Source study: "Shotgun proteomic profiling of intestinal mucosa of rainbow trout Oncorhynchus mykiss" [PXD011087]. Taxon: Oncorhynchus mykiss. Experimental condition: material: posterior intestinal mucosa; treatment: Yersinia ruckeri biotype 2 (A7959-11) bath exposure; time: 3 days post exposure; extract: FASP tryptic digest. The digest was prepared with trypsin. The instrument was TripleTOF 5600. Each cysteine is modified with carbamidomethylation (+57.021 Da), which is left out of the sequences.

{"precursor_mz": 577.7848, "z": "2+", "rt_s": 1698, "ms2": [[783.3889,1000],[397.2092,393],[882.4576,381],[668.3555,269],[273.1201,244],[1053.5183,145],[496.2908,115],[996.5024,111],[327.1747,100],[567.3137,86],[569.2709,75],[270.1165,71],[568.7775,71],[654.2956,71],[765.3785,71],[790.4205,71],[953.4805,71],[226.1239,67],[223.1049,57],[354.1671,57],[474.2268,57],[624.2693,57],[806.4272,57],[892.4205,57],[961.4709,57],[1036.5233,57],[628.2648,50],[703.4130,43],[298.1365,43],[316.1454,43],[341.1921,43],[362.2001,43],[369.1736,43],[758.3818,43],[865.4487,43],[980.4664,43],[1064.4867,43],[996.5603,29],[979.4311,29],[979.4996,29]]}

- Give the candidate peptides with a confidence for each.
  1. TGNVDTAVSYK - 99%

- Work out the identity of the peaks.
  y3 397.2092
y5 567.3137
y6 668.3555
y7 783.3889
y8 882.4576
y9 996.5024
y10 1053.5183
b3 273.1201
y7-H2O 765.3785
precursor-H2O^2 568.7775
precursor-NH3^2 569.2709

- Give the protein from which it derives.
  Fish virus induced TRIM protein (finTRIM, C6S461), residues 446 to 456.

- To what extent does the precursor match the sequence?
  m/z calculated: 577.7880. Resulting error: -5.6 ppm.

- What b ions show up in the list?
  b3.